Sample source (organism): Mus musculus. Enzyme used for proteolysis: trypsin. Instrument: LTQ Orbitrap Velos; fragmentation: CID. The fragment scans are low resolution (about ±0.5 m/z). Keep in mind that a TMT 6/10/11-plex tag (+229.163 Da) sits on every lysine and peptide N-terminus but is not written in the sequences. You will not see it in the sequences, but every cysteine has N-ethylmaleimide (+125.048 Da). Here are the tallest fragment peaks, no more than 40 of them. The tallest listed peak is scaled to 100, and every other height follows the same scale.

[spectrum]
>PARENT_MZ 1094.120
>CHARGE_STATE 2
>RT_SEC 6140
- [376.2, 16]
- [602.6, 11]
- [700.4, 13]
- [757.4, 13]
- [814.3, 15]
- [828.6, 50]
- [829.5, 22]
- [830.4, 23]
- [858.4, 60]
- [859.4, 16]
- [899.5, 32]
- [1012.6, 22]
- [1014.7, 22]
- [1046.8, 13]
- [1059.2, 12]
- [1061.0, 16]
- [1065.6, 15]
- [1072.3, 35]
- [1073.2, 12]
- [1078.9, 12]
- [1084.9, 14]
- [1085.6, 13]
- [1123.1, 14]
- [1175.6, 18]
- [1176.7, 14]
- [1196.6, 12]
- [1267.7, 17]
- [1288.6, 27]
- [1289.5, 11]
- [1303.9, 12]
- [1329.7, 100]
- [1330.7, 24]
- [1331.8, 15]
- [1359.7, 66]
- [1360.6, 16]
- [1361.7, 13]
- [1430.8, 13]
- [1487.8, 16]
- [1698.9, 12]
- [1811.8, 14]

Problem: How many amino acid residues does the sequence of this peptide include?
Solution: It contains 15 residues.

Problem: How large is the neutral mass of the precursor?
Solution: 2186.225 Da, obtained as 2 × (m/z − 1.00728).

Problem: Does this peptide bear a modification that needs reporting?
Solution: No, none to report.

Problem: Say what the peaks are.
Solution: y1 376.2, y3 602.6, b3 700.4, b4 757.4, y5 828.6, y5 M+1 829.5, a5 830.4, b5 858.4, b5 M+1 859.4, y6 899.5, y7 1012.6, precursor-18^2+ 1084.9, b8 or y8 1175.6, b9 1288.6, b9 M+1 1289.5, y10 1329.7, y10 M+1 1330.7, b10 1359.7, b10 M+1 1360.6, y11 1430.8, y12 1487.8, b13 or y13-17 1698.9, b14 1811.8

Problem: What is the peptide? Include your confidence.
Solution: ELCGTPGYLAPEILK, confident

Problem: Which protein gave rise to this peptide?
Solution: Phosphorylase b kinase gamma catalytic chain, liver/testis isoform (Phkg2, Q9DB30), residues 186 to 200.

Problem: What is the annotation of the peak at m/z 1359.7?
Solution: Peak at m/z 1359.7, assigned b10: the first 10 residues (ELCGTPGYLA), charge 1+.